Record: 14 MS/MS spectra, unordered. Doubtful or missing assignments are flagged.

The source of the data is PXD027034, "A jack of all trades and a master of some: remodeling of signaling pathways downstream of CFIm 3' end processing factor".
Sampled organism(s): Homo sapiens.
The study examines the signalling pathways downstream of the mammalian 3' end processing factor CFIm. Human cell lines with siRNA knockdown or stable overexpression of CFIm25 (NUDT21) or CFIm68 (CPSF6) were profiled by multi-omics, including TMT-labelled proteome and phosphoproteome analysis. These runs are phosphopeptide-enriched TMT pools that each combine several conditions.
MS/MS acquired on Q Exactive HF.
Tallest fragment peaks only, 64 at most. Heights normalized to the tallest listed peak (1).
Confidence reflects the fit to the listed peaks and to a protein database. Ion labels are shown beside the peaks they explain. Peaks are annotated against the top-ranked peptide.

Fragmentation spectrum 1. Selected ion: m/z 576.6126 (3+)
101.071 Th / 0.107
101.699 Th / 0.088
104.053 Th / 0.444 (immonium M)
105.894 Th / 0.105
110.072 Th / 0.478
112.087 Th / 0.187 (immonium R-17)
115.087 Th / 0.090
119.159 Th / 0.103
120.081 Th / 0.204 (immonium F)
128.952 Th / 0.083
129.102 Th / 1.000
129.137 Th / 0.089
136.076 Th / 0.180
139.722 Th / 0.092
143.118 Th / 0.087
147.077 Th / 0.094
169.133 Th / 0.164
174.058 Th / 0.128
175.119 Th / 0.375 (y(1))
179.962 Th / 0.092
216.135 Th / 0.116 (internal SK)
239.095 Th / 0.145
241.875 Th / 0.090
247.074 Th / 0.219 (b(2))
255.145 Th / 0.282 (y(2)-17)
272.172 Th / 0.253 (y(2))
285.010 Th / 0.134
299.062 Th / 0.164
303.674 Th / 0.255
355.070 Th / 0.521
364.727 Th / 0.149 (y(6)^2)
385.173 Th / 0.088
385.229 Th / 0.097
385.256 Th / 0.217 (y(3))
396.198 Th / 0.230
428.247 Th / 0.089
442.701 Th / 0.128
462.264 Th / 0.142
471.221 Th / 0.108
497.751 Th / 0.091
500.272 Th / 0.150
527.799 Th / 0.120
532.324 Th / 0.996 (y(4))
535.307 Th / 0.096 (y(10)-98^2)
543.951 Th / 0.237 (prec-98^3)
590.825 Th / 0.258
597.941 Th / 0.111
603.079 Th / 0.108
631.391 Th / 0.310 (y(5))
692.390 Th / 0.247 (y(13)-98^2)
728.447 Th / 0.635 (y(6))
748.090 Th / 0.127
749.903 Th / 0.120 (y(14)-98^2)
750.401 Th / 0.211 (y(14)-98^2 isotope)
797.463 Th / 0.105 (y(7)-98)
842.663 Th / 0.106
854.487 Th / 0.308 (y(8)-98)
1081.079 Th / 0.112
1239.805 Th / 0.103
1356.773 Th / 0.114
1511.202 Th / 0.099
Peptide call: MDGKESKGS(ph)PVFLPR
Match confidence: 0.95
PTMs: phosphorylation on S9 | Formula: C72H119N20O25PS | Error: +2.7 ppm | Matched intensity: 46% | Bond coverage: 7 of 14 | Protein's organism: Homo sapiens | Neutral mass: 1726.816 Da

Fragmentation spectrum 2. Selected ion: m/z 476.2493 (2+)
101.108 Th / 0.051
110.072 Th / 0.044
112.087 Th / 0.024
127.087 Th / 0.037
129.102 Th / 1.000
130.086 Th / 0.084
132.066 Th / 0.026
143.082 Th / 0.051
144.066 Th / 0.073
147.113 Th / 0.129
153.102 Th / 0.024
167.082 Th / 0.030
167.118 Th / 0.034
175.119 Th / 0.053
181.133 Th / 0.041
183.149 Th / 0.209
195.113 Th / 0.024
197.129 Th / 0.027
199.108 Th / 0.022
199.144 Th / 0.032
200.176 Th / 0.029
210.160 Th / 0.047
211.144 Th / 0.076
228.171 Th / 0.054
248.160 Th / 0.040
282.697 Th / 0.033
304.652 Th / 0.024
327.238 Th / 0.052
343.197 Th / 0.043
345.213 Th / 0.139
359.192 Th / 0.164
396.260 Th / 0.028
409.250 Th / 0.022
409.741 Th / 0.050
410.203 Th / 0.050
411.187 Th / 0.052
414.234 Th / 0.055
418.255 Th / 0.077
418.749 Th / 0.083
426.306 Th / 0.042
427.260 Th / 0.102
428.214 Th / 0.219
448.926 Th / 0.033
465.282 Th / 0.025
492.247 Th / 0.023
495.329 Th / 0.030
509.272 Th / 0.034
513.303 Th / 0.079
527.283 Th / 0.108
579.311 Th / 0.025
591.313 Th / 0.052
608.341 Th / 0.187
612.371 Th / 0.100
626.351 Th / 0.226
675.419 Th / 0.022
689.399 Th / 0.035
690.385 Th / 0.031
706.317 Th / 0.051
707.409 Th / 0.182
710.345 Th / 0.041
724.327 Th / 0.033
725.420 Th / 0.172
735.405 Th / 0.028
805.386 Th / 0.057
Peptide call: unassigned
Neutral mass: 950.484 Da

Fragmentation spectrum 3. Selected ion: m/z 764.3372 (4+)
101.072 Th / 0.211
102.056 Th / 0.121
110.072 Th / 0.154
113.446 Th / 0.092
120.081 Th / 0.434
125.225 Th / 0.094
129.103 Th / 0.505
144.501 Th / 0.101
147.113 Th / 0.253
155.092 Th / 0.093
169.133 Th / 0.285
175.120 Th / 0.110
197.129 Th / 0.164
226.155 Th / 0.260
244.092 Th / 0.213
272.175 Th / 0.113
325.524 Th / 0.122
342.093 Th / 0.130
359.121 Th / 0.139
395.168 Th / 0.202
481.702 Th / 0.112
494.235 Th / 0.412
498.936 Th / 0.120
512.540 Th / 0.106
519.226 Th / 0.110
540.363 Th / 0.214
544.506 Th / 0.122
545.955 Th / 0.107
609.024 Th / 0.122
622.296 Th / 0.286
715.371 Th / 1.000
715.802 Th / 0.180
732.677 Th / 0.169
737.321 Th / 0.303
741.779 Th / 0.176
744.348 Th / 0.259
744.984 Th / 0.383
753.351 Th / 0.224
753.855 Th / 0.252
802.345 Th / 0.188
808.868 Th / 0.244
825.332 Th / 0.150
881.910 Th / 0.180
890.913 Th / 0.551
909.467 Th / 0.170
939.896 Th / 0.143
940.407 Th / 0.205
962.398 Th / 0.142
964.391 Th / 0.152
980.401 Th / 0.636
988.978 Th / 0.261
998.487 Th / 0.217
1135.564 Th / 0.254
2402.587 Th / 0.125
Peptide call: no confident match
Neutral mass: 3053.320 Da

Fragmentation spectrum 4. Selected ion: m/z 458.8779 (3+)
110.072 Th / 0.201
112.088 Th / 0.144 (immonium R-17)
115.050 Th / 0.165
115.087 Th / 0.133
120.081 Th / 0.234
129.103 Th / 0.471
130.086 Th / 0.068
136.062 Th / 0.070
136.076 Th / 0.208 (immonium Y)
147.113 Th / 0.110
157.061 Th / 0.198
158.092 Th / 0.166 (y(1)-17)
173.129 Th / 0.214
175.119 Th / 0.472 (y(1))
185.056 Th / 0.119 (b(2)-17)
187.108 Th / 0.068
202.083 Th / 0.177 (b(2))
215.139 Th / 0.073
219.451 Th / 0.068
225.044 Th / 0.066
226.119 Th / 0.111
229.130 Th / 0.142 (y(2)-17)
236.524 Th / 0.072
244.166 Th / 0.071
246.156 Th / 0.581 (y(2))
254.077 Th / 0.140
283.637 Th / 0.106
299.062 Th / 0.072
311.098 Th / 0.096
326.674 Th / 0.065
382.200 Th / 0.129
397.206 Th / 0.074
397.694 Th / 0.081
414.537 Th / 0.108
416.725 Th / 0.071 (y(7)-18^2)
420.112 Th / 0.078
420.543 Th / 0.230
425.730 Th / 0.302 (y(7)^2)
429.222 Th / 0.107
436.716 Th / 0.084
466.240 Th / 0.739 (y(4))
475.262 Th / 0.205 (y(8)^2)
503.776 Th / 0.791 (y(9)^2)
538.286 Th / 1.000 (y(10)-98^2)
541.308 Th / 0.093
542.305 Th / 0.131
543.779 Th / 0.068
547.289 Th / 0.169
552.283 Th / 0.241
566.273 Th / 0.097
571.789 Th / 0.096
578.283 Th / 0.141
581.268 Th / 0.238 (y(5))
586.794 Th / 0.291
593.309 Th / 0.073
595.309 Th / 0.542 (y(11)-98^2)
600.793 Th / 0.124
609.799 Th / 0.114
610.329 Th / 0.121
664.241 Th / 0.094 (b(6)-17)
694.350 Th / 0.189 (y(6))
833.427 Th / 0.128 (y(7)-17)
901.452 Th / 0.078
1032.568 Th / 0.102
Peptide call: SNS(ph)GVRLDGYAR
Match confidence: 0.98
PTMs: phosphorylation on S3 | Formula: C53H88N19O22P | Error: +2.2 ppm | Matched intensity: 53% | Bond coverage: 9 of 11 | Neutral mass: 1373.612 Da

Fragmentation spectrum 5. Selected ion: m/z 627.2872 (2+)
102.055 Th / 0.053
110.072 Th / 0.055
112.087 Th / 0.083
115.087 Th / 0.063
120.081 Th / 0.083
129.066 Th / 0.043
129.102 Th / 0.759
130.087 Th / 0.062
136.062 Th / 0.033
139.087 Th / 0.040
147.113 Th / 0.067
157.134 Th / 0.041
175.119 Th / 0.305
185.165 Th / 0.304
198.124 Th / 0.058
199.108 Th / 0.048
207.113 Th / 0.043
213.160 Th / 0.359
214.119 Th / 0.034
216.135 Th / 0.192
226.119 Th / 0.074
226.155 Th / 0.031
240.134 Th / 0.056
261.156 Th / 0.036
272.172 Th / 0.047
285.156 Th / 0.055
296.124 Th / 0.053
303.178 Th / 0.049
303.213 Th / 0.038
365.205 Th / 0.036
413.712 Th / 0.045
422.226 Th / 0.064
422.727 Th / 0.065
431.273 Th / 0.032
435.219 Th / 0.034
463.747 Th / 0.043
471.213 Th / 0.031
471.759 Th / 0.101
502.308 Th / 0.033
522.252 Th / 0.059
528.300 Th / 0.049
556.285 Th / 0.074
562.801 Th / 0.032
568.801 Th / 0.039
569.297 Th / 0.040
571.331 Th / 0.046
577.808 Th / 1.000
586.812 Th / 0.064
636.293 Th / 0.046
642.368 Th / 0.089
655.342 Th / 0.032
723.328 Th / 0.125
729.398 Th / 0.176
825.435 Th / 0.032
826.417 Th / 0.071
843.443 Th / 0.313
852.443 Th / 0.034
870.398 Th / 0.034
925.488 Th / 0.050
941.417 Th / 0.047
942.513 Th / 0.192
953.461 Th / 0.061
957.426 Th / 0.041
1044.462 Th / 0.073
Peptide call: unidentified
Neutral mass: 1252.560 Da

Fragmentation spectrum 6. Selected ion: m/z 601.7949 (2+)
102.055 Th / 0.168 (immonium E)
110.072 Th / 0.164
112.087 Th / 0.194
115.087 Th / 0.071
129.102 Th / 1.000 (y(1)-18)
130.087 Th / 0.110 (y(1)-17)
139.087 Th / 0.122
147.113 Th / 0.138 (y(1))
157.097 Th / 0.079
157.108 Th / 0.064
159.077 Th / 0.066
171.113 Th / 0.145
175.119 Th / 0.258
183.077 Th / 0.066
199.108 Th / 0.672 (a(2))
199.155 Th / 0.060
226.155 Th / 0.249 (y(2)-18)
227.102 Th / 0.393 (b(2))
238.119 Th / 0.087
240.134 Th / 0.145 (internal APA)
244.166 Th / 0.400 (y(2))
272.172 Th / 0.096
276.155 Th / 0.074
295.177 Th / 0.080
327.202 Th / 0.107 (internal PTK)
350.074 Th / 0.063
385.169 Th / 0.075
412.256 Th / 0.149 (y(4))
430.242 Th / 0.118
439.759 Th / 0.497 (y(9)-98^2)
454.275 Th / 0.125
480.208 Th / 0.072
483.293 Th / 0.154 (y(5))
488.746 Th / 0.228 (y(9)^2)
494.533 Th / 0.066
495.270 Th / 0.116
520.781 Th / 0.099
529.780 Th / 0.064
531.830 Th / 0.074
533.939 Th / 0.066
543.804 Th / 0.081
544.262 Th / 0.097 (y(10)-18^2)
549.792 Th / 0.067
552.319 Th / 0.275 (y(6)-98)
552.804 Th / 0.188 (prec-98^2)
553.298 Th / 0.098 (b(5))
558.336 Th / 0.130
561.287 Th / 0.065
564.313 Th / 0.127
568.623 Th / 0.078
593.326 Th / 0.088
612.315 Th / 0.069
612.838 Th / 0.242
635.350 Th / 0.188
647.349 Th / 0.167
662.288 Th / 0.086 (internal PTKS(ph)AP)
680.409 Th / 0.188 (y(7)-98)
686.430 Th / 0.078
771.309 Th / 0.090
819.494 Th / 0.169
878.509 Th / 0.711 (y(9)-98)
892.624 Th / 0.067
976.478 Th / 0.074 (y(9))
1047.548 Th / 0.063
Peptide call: PEPTKS(ph)APAPK
Match confidence: 0.98
PTMs: phosphorylation on S6 | Formula: C50H84N13O19P | Error: +0.7 ppm | Matched intensity: 59% | Bond coverage: 6 of 10 | Protein's organism: Homo sapiens | Neutral mass: 1201.575 Da

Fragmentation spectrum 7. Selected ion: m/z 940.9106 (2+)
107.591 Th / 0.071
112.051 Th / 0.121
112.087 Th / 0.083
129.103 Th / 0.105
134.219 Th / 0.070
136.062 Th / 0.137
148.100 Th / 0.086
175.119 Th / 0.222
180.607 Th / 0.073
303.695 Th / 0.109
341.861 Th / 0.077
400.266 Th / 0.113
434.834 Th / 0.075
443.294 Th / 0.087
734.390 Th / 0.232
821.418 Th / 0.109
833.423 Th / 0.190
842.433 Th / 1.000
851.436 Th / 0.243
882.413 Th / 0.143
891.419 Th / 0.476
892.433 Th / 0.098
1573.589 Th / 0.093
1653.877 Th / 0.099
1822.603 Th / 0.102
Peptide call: no peptide assigned
Neutral mass: 1879.807 Da

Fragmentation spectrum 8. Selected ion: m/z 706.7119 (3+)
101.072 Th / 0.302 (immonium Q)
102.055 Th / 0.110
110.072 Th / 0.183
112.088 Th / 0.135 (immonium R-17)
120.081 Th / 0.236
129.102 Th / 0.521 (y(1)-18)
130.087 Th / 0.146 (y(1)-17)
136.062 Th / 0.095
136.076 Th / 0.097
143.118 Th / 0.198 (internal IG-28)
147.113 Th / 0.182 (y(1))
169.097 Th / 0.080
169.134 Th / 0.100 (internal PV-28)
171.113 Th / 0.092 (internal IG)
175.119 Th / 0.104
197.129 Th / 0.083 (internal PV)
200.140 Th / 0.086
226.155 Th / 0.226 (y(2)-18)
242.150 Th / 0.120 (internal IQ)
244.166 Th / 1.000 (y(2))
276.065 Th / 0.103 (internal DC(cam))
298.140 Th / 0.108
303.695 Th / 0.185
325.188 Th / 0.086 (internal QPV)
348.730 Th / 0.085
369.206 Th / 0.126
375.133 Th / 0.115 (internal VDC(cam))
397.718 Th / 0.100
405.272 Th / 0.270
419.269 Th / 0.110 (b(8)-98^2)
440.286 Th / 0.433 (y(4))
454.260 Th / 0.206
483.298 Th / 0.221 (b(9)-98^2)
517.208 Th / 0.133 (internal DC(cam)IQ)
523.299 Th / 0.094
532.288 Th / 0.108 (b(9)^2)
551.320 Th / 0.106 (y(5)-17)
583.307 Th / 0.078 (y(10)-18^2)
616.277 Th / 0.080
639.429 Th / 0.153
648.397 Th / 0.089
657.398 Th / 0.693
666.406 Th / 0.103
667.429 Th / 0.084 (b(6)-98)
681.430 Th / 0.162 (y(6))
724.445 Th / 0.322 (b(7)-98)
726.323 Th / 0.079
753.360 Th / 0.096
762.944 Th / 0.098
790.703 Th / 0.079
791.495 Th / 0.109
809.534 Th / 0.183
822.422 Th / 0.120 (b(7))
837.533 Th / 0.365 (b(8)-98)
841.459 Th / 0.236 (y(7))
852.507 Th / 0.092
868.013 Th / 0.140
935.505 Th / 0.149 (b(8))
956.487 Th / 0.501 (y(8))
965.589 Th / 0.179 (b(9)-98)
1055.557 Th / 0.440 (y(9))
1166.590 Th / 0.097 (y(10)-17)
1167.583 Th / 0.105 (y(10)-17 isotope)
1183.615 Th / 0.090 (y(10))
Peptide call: RKLS(ph)SIGIQVDC(cam)IQPVPK
Match confidence: 0.50
Lower-ranked matches: RKLSS(ph)IGIQVDC(cam)IQPVPK, probability 0.45
The doubt is over which residue is modified.
Protein's organism: Homo sapiens | Neutral mass: 2117.114 Da

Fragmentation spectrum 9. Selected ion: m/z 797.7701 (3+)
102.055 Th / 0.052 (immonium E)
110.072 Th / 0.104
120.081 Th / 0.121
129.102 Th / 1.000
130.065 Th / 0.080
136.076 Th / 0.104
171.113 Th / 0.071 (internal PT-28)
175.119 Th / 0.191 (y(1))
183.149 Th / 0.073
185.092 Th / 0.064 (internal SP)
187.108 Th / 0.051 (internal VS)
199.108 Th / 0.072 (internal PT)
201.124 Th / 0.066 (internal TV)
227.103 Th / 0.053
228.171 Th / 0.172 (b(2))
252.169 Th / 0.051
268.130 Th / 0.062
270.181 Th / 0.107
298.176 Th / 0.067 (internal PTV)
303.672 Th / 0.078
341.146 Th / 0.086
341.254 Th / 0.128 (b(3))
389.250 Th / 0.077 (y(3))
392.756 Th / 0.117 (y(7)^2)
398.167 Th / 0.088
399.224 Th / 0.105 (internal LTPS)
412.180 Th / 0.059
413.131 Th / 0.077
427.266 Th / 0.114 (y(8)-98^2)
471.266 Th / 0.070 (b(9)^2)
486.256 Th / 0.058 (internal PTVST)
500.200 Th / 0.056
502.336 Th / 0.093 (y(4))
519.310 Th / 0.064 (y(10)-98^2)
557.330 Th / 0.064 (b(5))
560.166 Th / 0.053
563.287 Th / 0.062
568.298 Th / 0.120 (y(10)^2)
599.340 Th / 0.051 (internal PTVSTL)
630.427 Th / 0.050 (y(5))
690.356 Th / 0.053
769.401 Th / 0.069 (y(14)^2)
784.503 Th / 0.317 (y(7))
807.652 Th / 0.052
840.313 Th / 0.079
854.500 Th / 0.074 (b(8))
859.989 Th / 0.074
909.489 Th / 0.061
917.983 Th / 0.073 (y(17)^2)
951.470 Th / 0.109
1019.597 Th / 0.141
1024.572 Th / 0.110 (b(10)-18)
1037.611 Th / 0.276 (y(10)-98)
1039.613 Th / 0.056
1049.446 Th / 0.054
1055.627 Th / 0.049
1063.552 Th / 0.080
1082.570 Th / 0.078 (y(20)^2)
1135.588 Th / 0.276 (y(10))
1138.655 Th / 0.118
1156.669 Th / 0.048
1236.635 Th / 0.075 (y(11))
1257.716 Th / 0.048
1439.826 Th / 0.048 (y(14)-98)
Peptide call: VKLESPTVSTLTPSS(ph)PGKLLTR
Match confidence: 0.95
PTMs: phosphorylation on S15 | Formula: C102H180N27O36P | Error: +2.6 ppm | Matched intensity: 50% | Bond coverage: 12 of 21 | Protein's organism: Homo sapiens | Neutral mass: 2390.288 Da

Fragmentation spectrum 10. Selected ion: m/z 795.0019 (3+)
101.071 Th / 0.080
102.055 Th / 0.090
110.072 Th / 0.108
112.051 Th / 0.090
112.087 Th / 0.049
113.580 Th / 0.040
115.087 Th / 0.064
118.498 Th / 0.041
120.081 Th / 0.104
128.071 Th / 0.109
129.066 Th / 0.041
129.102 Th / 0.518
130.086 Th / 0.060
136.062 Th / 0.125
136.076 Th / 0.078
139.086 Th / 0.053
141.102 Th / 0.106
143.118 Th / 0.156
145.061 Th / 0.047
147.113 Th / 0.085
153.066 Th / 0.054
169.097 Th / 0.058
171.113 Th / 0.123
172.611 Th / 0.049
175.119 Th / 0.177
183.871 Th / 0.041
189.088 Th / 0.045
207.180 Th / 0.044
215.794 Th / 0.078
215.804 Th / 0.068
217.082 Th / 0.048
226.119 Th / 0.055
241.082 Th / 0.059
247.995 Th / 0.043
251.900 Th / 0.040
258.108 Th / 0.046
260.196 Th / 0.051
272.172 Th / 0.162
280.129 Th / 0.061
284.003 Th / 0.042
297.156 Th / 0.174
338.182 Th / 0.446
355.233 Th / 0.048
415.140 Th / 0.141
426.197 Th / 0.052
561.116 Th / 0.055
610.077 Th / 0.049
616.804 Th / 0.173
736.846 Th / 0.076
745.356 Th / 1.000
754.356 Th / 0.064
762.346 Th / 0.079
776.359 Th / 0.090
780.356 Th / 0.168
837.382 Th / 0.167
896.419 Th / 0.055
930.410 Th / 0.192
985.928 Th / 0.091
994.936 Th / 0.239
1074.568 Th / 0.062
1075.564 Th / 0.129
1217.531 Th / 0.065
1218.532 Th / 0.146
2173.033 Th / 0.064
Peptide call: unassigned
Neutral mass: 2381.984 Da

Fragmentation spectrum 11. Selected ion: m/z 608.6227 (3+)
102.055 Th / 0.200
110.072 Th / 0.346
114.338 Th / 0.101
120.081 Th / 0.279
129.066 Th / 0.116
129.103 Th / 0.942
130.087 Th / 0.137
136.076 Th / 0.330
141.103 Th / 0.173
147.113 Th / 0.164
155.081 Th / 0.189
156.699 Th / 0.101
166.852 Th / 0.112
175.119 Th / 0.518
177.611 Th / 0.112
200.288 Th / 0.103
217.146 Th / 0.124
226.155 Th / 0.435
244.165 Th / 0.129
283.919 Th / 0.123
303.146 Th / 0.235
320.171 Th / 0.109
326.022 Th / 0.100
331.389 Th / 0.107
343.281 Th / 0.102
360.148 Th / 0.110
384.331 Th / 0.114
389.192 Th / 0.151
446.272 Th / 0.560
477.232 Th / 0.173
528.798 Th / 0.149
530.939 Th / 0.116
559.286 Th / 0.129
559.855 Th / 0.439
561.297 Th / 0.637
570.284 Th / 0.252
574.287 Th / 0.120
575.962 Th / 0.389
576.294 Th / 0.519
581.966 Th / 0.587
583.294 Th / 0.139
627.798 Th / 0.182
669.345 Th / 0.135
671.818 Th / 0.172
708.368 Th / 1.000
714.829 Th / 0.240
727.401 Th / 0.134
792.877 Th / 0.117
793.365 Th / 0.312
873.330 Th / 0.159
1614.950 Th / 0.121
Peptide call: no confident match
Neutral mass: 1822.846 Da

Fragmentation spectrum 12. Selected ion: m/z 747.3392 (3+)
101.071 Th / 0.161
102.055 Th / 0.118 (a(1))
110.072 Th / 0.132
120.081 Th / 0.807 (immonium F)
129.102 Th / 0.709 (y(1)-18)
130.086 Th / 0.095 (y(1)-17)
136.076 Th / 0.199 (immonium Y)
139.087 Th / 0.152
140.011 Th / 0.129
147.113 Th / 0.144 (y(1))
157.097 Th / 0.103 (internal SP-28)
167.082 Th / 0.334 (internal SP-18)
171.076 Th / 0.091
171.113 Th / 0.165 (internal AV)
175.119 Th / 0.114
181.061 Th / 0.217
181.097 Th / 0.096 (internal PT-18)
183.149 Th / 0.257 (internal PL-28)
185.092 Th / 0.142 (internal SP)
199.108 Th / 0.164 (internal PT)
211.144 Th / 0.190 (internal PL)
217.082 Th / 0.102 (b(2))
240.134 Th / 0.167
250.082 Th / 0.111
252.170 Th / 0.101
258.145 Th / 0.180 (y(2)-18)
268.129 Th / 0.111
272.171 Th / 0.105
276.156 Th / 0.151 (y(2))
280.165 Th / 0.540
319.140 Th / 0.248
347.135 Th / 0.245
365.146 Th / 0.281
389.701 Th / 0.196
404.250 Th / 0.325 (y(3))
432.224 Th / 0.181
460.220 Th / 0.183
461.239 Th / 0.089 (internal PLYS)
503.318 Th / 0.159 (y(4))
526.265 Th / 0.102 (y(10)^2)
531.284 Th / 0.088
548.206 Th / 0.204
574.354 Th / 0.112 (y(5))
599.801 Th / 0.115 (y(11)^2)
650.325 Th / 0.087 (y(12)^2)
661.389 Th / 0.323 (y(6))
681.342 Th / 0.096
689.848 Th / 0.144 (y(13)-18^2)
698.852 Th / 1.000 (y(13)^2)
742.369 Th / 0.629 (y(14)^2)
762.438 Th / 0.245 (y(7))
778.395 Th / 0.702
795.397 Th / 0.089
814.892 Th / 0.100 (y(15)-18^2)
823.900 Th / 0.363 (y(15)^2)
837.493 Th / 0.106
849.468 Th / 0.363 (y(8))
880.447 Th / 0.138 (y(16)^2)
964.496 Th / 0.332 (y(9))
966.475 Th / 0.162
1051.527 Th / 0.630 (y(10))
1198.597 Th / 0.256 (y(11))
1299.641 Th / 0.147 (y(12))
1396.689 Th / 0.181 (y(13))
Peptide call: ESS(ph)PLYSPTFSDSTSAVKEK
Match confidence: 0.95
PTMs: phosphorylation on S3 | Formula: C94H147N22O39P | Error: +1.1 ppm | Matched intensity: 67% | Bond coverage: 17 of 19 | Protein's organism: Homo sapiens | Neutral mass: 2238.996 Da

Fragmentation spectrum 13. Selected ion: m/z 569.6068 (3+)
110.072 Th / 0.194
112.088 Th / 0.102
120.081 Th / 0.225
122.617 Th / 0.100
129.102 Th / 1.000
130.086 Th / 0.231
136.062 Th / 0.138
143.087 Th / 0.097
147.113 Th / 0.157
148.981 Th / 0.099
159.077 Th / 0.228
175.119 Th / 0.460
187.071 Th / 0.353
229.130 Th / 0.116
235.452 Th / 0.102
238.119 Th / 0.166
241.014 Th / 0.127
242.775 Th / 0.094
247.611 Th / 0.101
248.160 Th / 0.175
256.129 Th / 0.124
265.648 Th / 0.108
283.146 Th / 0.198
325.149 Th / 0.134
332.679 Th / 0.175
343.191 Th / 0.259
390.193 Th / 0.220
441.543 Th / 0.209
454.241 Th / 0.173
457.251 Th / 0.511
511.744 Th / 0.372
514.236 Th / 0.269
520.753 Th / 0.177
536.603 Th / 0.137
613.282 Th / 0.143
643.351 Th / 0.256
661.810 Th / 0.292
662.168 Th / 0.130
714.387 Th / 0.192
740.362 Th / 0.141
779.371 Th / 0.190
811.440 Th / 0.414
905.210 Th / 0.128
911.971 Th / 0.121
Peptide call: unknown
Neutral mass: 1705.799 Da

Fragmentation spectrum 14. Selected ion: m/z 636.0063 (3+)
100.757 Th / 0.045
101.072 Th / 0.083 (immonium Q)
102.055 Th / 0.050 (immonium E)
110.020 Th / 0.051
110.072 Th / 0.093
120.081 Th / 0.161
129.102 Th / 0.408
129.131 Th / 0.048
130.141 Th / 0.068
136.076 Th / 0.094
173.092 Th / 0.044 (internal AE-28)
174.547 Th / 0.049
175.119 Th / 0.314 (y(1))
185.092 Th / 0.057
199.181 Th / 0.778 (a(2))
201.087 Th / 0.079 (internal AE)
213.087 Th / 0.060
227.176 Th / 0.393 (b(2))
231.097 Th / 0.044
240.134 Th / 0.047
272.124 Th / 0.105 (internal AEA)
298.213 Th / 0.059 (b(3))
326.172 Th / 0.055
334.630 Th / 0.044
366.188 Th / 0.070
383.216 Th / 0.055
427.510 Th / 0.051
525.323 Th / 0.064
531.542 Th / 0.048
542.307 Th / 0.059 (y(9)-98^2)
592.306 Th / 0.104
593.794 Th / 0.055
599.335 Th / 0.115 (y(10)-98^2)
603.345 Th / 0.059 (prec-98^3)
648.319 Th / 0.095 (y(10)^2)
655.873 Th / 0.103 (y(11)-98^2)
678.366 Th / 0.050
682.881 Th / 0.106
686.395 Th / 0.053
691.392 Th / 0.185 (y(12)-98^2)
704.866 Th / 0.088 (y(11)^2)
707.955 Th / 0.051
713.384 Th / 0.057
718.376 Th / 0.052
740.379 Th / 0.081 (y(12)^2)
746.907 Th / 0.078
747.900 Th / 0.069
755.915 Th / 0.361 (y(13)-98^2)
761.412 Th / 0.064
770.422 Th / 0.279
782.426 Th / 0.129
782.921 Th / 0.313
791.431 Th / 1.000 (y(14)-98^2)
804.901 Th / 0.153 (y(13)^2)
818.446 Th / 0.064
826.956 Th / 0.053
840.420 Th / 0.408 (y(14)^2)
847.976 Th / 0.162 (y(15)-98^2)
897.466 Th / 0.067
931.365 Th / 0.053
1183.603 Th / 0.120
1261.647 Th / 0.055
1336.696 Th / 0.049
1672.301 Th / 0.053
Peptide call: LLAEALNQVTQRAS(ph)RR
Match confidence: 0.70
Lower-ranked matches: LLAEALNQVT(ph)QRASRR, probability 0.25
The doubt is over which residue is modified.
Protein's organism: Homo sapiens | Neutral mass: 1904.997 Da